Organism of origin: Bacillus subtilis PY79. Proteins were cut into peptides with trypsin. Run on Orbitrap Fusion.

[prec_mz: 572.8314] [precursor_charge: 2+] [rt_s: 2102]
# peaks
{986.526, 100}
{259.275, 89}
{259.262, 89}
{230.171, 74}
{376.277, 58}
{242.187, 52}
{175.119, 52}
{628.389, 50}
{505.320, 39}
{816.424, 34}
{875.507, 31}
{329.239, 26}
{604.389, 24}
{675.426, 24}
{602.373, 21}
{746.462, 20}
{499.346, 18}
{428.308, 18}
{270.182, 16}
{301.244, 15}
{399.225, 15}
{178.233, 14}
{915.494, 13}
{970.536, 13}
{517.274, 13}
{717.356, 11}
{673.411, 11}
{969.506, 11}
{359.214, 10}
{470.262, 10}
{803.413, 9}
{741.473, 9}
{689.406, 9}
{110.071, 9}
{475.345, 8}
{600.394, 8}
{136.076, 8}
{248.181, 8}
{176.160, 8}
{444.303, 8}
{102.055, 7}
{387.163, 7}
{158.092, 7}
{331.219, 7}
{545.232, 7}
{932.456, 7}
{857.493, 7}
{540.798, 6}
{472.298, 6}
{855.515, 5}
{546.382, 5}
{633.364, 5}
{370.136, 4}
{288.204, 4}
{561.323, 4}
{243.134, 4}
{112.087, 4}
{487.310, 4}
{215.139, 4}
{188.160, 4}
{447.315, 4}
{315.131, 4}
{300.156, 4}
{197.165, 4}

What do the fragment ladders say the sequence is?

For the precursor at m/z 572.8314 in charge state 2+, the neutral mass is 1143.648 Da.

y fragments, read from the C-terminus, starting with one water and one proton (19.018):
y1 175.119: +156.101 = R
y(n) 517.274: +342.155 = a stretch of undetermined residues
y(n) 717.356: +200.082 = maybe A + E; order not shown
y(n) 816.424: +99.068 = V
Subtracting the last y ion from MH+: 328.23 = V with the terminal +229.16

With a proton (1.007) as the starting point, the b ladder from the N-terminus reads:
b1 329.239: +328.232 = V with the terminal +229.16
b2 428.308: +99.069 = V
b3 499.346: +71.038 = A
b4 628.389: +129.043 = E
b5 741.473: +113.084 = L/I
b6 855.515: +114.042 = N
b7 970.536: +115.021 = D
MH+ minus water minus the last b ion: 156.11 = R

Peptide match [TMT6plex]-VVAEINDR; calc. mass 1143.645 Da. Caveat: nothing in these steps tells L from I.

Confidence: very high
Marked peaks:
* 175.12 = y1
* 517.27 = y4
* 717.36 = y6
* 816.42 = y7
* 329.24 = b1
* 428.31 = b2
* 499.35 = b3
* 628.39 = b4
* 741.47 = b5
* 855.52 = b6
* 970.54 = b7
* 158.09 = y1-NH3
* 387.16 = y3-NH3
* 301.24 = a1
* 600.39 = a4
* 300.16 = internal VAE
* 102.06 = imm E
* 112.09 = imm R-NH3
* 230.17 = cleaved tag